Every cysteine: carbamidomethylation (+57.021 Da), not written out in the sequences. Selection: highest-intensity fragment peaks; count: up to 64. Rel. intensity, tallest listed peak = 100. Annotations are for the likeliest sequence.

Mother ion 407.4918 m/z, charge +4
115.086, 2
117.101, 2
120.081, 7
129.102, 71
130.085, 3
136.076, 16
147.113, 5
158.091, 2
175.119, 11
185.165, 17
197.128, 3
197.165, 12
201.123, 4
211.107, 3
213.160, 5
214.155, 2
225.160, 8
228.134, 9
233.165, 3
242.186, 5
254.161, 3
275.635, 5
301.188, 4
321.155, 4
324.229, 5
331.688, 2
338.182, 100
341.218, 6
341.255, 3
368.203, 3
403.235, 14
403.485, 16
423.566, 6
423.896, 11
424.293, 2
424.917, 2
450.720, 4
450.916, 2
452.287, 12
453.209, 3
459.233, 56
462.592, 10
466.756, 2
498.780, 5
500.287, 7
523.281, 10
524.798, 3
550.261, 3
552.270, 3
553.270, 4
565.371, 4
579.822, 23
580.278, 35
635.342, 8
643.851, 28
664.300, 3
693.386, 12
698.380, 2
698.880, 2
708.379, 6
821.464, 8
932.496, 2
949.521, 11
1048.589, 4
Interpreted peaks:
ion	m/z
immonium Y	136.076
y1-NH3	158.091
y1	175.119
internal IV-CO	185.165
internal IV	213.160
b2-NH3	225.160
internal VQ	228.134
b2	242.186
internal PR	254.161
y4++	275.635
y2-NH3	321.155
b3-NH3	324.229
y2	338.182
internal IVQ	341.218
b3	341.255
internal PRN	368.203
prec-NH3++++	403.235
prec-NH3++++ 13C	403.485
y7-NH3++	450.720
b4-NH3	452.287
y3	453.209
y7++	459.233
y11+++	462.592
y12+++	500.287
y8++	523.281
y4	550.261
b5-NH3	565.371
y9++	579.822
y10-NH3++	635.342
y10++	643.851
y5	664.300
y11++	693.386
Rank 1: KIVQLKPRNPDYR
Confidence: 0.99
Runners-up: none in contention
Mods: none
Elemental formula: C73H123N23O19
Calculated mass: 1625.9366 Da
Mass error: +0.9 ppm
Matched intensity: 64%
Cleavages seen: 11 of 12
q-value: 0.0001
Organism: Homo sapiens
Order taken from the database: P7-R8

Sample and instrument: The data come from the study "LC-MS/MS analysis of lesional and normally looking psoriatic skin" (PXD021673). The sample was prepared from Homo sapiens. Recorded for this sample: material: healthy skin; clinical group: healthy volunteer. The proteins had been digested by trypsin. Instrument: Q Exactive; fragmentation: HCD.